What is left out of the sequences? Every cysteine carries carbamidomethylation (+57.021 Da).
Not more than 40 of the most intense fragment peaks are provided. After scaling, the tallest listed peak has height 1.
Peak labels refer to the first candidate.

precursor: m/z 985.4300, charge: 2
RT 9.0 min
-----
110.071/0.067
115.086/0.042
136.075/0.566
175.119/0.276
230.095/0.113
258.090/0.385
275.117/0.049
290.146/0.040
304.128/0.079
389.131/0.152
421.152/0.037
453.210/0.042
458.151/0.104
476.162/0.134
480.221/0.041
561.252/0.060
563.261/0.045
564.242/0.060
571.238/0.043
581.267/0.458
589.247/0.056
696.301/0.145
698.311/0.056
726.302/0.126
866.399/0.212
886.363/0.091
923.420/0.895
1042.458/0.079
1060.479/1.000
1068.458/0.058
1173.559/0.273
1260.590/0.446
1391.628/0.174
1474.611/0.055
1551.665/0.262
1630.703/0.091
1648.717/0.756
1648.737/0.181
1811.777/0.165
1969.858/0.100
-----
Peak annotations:
- 175.119: y1 +R
- 290.146: y2 +D
- 453.210: y3 +Y
- 581.267: y4 +Q
- 866.399: y7 +GID
- 923.420: y8 +G
- 1060.479: y9 +H
- 1173.559: y10 +L
- 1260.590: y11 +S
- 1391.628: y12 +M
- 1551.665: y13 +C
- 1648.717: y14 +P
- 1811.777: y15 +Y
- 563.261: y4-H2O
- 564.242: y4-NH3
- 1042.458: y9-H2O
- 1630.703: y14-H2O
- 304.128: b3-H2O
- 1969.858: p
- 230.095: internal-PC-CO
- 258.090: internal-PC
- 389.131: internal-PCM
- 421.152: internal-YPC
- 476.162: internal-PCMS
- 589.247: internal-PCMSL
- 726.302: internal-PCMSLH
- 110.071: Imm-H
- 136.075: Imm-Y
Candidates, best first:
* ASYPCMSLHGGIDQYDR (prob. 99%)
Formula: C83H124N24O28S2
Calculated mass: 1968.8458 Da
Error: -0.2 ppm
Intensity explained: 88%
Precursor neutral mass: 1968.845 Da

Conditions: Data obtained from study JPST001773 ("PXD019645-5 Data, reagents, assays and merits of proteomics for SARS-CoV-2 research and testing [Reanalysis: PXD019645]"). Digestion was done with trypsin. The mass spectrometer used for acquisition was Orbitrap Fusion Lumos.